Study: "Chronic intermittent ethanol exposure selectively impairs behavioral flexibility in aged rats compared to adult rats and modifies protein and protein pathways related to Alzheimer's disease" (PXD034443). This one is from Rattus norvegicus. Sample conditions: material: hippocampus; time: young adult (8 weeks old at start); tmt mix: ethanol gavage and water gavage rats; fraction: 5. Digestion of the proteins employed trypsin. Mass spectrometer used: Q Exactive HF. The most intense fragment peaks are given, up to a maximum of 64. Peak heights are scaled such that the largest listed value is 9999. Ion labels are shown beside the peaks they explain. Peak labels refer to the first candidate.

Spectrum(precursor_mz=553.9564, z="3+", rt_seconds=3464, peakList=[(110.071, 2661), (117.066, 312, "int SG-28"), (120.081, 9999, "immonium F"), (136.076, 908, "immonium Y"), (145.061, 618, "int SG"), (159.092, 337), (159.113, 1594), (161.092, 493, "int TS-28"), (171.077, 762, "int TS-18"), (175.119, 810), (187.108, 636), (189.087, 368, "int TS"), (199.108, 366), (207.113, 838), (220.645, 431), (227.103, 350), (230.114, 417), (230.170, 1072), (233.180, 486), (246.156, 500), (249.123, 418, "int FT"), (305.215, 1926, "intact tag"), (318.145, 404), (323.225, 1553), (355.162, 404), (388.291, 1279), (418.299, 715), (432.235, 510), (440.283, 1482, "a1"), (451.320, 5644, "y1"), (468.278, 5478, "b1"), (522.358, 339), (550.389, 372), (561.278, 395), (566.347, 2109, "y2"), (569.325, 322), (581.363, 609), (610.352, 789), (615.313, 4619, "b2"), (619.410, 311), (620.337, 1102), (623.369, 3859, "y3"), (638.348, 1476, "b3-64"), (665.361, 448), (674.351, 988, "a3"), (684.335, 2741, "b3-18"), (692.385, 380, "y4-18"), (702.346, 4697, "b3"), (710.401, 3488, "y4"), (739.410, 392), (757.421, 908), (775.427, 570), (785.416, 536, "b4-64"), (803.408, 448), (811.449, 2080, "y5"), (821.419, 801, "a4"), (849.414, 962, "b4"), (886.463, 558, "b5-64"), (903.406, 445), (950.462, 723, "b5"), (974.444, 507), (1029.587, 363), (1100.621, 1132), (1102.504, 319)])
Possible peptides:
* [TMTpro]-YM[Oxidation]SFTSGDK[TMTpro], firm, 99%
Modified residues: a TMTpro tag on the N-terminus, oxidation on M2 and a TMTpro tag on K9; Molecular formula: C61[13C]14H116N12[15N]4O23S; Error: +0.2 ppm; Explained intensity: 70%; Cleavages seen: 8 of 8; Species: Rattus norvegicus; Neutral mass: 1658.847 Da; Residues the ladder does not order: none